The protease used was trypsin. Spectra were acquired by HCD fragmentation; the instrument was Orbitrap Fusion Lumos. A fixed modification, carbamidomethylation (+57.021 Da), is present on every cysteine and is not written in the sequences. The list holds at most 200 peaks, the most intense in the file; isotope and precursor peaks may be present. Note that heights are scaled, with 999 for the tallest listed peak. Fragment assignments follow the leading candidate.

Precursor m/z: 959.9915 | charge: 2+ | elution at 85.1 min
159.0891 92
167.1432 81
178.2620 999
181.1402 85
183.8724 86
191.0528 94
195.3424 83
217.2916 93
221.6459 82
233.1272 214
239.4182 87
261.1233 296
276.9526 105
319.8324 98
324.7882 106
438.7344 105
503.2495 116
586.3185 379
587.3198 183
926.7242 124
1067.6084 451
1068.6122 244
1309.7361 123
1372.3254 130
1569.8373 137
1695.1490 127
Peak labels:
- 586.3185: y5
- 1067.6084: y10
- 1309.7361: y12 +LE
- 1569.8373: y14 +PY
- 503.2495: PYLE internal
- 587.3198: y5 iso1
- 1068.6122: y10 iso1
Rank 1: DSFPYLEPLSAIPDVQK
How sure: 0.90
Alternative assignments: none
Modifications: none; Precursor mass error: -2.1 ppm; Share of listed intensity explained: 35%; Source protein: Phosphoinositide phospholipase C (PLCL1, A0A2I3LVH2); Residues: 949-965; Residues whose order the peaks leave open: D1-F3, P4-Y5, L6-E7, P8-I12, P13-K17